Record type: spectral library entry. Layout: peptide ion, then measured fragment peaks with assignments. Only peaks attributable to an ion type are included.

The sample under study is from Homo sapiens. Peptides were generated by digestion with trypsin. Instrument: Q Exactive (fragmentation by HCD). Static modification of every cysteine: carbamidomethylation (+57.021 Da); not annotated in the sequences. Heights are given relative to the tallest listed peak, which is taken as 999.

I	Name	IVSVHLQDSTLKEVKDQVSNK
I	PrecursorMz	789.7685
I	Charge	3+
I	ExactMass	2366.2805
mass,RelativeIntensity,assignment
110.07,359,immonium H
129.10,999,y(1)-H2O
130.09,107,y(1)-NH3
147.11,217,y(1)
185.16,915,a(2)
213.16,521,b(2)
223.16,80,int HL-CO
237.13,75,int VH
244.09,74,int QD
244.13,84,y(2)-NH3
251.15,163,int HL
261.16,215,y(2)
282.18,368,b(3)-H2O
297.15,109,int QVS-H2O
300.19,353,b(3)
315.17,63,int QVS
324.17,282,int SVH
348.19,380,y(3)
381.25,104,b(4)-H2O
437.25,122,int SVHL
447.26,113,y(4)
494.24,114,int HLQD
508.32,157,a(5)
536.32,237,b(5)
558.29,111,y(5)-NH3
575.31,224,y(5)
587.83,123,y(10)(2+)
649.41,178,b(6)
690.34,341,y(6)
719.05,256,y(19)(3+)
725.90,119,b(13)(2+)
738.41,196,y(13)(2+)
752.08,106,y(20)(3+)
752.41,244,y(20)(3+) iso1
775.43,79,b(14)(2+)
784.09,114,p-NH3(3+)
818.44,369,y(7)
850.94,66,y(15)-H2O(2+)
851.44,133,y(15)-NH3(2+)
859.95,223,y(15)(2+)
892.49,204,b(8)
907.98,66,y(16)-NH3(2+)
916.49,450,y(16)(2+)
961.51,69,b(9)-H2O
976.01,80,y(17)-H2O(2+)
976.50,180,y(17)-NH3(2+)
979.51,65,b(9)
985.02,540,y(17)(2+)
1028.52,79,y(9)-H2O
1029.53,129,y(9)-NH3
1046.55,465,y(9)
1062.56,175,b(10)-H2O
1069.57,121,y(19)-NH3(2+)
1078.07,483,y(19)(2+)
1080.57,122,b(10)
1127.60,72,y(20)(2+)
1157.62,63,y(10)-NH3
1174.65,221,y(10)
1193.65,125,b(11)
1287.72,63,y(11)
Est. probability: 0.99